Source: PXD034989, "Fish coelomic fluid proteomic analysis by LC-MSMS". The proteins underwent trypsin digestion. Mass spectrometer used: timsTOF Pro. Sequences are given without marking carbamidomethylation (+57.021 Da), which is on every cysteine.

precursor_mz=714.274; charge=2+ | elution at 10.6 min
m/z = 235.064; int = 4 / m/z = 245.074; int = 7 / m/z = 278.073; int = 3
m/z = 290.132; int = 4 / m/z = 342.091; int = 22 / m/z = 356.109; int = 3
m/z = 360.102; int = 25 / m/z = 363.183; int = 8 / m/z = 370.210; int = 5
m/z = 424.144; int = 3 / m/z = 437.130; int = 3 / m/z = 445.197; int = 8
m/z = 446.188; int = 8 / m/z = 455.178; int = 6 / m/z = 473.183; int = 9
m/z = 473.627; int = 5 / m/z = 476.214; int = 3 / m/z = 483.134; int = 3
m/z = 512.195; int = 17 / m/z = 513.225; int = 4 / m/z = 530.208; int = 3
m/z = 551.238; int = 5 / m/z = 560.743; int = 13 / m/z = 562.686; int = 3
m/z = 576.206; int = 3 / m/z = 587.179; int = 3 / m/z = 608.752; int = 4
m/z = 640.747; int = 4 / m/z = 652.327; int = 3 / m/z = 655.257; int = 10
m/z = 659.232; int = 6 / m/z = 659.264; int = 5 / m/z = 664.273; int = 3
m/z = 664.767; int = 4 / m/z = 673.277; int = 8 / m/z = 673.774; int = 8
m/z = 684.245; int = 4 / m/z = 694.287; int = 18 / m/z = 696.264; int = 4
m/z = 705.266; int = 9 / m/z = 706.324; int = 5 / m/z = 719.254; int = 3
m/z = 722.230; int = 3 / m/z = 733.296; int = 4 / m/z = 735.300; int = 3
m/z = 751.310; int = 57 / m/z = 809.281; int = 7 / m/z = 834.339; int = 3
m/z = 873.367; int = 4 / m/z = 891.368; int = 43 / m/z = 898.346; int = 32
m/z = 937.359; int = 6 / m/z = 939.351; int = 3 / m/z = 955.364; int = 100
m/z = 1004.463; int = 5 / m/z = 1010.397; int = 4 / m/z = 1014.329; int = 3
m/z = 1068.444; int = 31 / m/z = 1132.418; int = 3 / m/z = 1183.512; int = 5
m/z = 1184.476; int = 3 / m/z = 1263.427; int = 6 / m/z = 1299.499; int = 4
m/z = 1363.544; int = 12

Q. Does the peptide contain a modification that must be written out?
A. Yes, modified as follows: oxidation on M6.

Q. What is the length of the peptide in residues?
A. The peptide is 13 residues long.

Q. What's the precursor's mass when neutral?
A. 1426.533 Da, the result of (m/z minus 1.00728) times 2.

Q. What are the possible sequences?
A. EDDLGM[Oxidation]GSDEESK
Assignment confidence: almost certain

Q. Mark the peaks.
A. 955.364 is y9 | 751.310 is y7 | 891.368 is y9-CH4SO | 898.346 is y8 | 1068.444 is y10 | 360.102 is b3 | 342.091 is b3-H2O | 694.287 is y6 | 512.195 is b5-H2O | 705.266 is precursor-H2O²⁺ | 473.183 is b4 | 363.183 is y3 | 245.074 is b2 | 937.359 is y9-H2O | 659.232 is b6-H2O | 1263.427 is b12-H2O | 455.178 is b4-H2O | 733.296 is y7-H2O | 640.747 is y12-H2O²⁺ | 834.339 is y8-CH4SO | 530.208 is b5

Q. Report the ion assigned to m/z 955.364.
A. mz=955.364; ion=y9; description=the last 9 residues (GMGSDEESK), charge 1+

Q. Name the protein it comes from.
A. Extracellular superoxide dismutase [Cu-Zn] isoform X1 (sod3a, A0A6P6PRH9, Carassius auratus), residues 234 to 246 (not unique: other genes encoding it, 1).